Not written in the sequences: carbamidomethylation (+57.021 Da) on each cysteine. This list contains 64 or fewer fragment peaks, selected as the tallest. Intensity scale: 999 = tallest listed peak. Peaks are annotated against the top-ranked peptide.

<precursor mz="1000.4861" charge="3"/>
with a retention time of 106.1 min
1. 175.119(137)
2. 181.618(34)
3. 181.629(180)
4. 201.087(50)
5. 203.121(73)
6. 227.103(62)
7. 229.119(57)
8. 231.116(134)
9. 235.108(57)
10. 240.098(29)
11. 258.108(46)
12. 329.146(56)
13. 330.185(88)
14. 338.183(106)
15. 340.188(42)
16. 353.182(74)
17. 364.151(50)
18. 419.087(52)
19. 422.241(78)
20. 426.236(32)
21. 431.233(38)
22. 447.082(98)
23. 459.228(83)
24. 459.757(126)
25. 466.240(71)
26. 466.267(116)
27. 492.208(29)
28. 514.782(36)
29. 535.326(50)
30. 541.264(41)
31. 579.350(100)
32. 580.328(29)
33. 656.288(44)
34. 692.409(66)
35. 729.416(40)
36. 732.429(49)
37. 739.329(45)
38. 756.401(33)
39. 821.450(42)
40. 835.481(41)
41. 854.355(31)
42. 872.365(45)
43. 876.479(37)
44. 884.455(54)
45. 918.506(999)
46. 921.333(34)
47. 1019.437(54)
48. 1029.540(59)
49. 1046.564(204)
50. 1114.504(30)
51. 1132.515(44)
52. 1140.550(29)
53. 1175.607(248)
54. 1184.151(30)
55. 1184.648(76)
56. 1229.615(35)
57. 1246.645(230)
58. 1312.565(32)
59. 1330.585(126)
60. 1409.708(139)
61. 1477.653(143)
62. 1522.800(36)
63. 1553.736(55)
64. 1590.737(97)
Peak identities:
175.119  y1 +R
338.183  y2 +Y
466.240  y3 +Q
692.409  y5 +LL
821.450  y6 +E
918.506  y7 +P
459.757  y7 2+
1046.564  y8 +Q
1175.607  y9 +E
1246.645  y10 +A
1409.708  y11 +Y
1522.800  y12 +L
231.116  b2 +MV
330.185  b3 +V
459.228  b4 +E
756.401  b7 +PSL
884.455  b8 +Q
1114.504  b10 +DD
1330.585  b12 +SE
1477.653  b13 +F
1590.737  b14 +L
1029.540  y8-NH3
514.782  y8-H2O 2+
1229.615  y10-NH3
1312.565  b12-H2O
203.121  a2
431.233  a4
201.087  AE internal
227.103  EP internal
229.119  VE internal
235.108  YA internal
240.098  EQ-H2O internal
258.108  EQ internal
329.146  AEQ internal
340.188  PEL internal
364.151  SEF internal
426.236  PSLQ internal
492.208  YAEQ internal
541.264  PSLQD internal
656.288  PSLQDD internal
ID: MVVEPSLQDDSEFLYAEQPELLQYR
Confidence: confident
Theoretical neutral mass: 2998.4270 Da
Intensity explained: 74%
Cleavages seen: 18 of 24
From protein: Neuroblastoma-amplified sequence isoform X1 (Nbas, A0A9J7G9A5)
Taxon: Cricetulus griseus
Order taken from the database: M1-V2, P5-L7, S11-E12

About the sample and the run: The sample comes from Cricetulus griseus. The protease here was trypsin. Mass spectrometer Orbitrap Eclipse, fragmentation HCD.